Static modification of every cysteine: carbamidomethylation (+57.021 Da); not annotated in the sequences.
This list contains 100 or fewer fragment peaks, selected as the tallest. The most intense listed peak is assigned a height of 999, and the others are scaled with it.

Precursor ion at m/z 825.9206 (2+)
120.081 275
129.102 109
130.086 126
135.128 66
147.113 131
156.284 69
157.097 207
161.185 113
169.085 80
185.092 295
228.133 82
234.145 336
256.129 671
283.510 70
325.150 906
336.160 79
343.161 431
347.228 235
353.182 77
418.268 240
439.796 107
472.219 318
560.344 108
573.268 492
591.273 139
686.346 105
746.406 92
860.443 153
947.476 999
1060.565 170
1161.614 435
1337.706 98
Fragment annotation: 120.081 -> imm. F | 129.102 -> y(1)-H2O | 130.086 -> y(1)-NH3 | 147.113 -> y(1) | 157.097 -> a(2) | 185.092 -> b(2) | 228.133 -> a(3) | 234.145 -> y(2) | 256.129 -> b(3) | 325.150 -> b(4)-H2O | 343.161 -> b(4) | 347.228 -> y(3) | 418.268 -> y(4) | 472.219 -> b(5)-H2O | 560.344 -> y(6) | 573.268 -> b(6)-H2O | 591.273 -> b(6) | 686.346 -> b(7)-H2O | 746.406 -> y(8) | 860.443 -> y(9) | 947.476 -> y(10) | 1060.565 -> y(11) | 1161.614 -> y(12)
Rank 1: (fo)-GVASFTLSNADAAALSK
Confidence: highly likely
Competing matches: none close
Mods: formylation on the N-terminus | Chemical formula: C71H115N19O26 | Calculated mass: 1649.8261 Da | Error: +0.4 ppm | Matched intensity: 90% | Cleavages seen: 13 of 16 | Source protein: Putative metalloprotease (SAMN05444388_103210, A0A1M5KTU8) | Protein positions: 37-53 | Precursor neutral mass: 1649.827 Da

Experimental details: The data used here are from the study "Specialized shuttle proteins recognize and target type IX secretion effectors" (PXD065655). The analysed material came from Flavobacterium johnsoniae. Sample details: strain: CJ1827 (streptomycin-resistant derivative of ATCC 17061); material: cell lysate; medium: Casitone Yeast Extract (CYE); extract: anti-GFP co-immunoprecipitation after DSSO cross-linking. Protease: trypsin. Mass spectrometer used: Q Exactive Plus. Fragment m/z values are singly charged equivalents where a charge could be assigned, and as recorded otherwise.